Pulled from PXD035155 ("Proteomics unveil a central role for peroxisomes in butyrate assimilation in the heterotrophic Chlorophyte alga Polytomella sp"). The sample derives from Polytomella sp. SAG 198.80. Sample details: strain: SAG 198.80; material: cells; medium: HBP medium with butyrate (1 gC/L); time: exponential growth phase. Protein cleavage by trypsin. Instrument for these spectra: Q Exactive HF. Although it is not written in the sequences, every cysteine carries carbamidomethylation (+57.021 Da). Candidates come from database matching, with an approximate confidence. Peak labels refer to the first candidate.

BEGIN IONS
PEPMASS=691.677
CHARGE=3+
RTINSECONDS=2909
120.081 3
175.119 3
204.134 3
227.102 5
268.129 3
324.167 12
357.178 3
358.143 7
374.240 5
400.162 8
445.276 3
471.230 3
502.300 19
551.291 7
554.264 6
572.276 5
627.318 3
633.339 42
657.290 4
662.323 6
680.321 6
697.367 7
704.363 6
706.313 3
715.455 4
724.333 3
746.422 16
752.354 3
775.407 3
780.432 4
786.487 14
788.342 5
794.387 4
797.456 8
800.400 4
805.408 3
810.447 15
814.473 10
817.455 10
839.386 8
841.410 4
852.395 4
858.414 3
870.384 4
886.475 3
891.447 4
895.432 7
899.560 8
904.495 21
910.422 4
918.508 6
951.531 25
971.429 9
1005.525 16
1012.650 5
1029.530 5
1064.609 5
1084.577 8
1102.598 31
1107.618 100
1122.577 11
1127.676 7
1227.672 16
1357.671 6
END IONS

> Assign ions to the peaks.
ion	m/z
y2	204.134
y4	374.240
y5	445.276
y6	502.300
y7	633.339
y8	746.422
y9	817.455
y10	904.495
y11	1005.525
y12	1102.598
b5	400.162
b9	870.384
b10	971.429
y10-H2O	886.475
y12-H2O	1084.577
int PTSA	357.178
int MPE	358.143
int PEML	471.230
int PEMLT	572.276

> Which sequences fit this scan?
GGPGMPEMLTPTSAIMGAGLGK
Probability: 99%

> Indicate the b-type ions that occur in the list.
b5, b9 and b10.

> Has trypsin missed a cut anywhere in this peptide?
Count: 0.

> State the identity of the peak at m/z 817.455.
That's y9 at m/z 817.455, in other words the last 9 residues (AIMGAGLGK), charge 1+.